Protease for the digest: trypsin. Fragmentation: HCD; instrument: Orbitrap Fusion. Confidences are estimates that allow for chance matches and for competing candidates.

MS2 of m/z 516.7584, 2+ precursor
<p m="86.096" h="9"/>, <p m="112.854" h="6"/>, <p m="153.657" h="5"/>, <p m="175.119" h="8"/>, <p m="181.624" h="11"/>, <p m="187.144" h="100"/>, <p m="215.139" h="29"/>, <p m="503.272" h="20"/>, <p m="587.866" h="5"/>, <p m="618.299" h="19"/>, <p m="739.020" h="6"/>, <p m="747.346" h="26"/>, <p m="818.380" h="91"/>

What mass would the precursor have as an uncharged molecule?
1031.502 Da, calculated as (m/z − 1.00728) × 2.

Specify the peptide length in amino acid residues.
Residue count: 9.

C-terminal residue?
R (arginine).

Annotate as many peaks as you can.
175.119	y1+ +R
503.272	y4+ +AAW
618.299	y5+ +D
747.346	y6+ +E
818.380	y7+ +A
215.139	b2+ +TL
187.144	a2+
86.096	immonium L/I

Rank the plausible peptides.
TLAEDAAWR
Confidence in the match: high, 99%
Other contenders: -

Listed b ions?
b2.

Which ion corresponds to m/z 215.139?
Ion b2+ is the peak at m/z 215.139: the first 2 residues (TL), charge 1+.